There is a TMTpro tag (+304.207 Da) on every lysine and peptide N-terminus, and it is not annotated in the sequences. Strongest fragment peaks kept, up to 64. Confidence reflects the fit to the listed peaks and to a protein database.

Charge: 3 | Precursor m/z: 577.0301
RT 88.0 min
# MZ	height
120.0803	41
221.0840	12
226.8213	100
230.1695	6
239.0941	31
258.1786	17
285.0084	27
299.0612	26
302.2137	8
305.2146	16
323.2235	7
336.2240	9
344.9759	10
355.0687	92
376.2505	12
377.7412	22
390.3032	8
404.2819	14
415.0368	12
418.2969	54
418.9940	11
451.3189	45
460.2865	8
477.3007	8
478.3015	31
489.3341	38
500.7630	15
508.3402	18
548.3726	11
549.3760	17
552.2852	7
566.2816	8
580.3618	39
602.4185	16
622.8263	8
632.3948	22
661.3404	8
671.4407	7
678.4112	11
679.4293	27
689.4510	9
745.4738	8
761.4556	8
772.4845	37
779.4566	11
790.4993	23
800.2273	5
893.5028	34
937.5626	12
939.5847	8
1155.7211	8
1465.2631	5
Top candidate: ALISTFLVEK
Reliability: 0.50
Alternatives: ALISTFIVEK, 0.50
Ions assigned for the first candidate:
  120.0803 imm F
  305.2146 intact tag
  376.2505 b1+
  451.3189 y1+
  489.3341 b2+
  580.3618 y2+
  602.4185 b3+
  671.4407 b4-H2O+
  679.4293 y3+
  689.4510 b4+
  772.4845 b5-H2O+
  790.4993 b5+
  937.5626 b6+
  939.5847 y5+

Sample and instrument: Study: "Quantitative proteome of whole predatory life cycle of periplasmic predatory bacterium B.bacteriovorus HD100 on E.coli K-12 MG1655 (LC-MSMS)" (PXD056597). Sample source (organism): Bdellovibrio bacteriovorus HD100. Experimental condition: strain: HD100 and K-12 MG1655; material: cell pellet; genotype: wild type; medium: Ca/HEPES buffer. Peptides were generated by digestion with trypsin. Instrument = Orbitrap Fusion Lumos.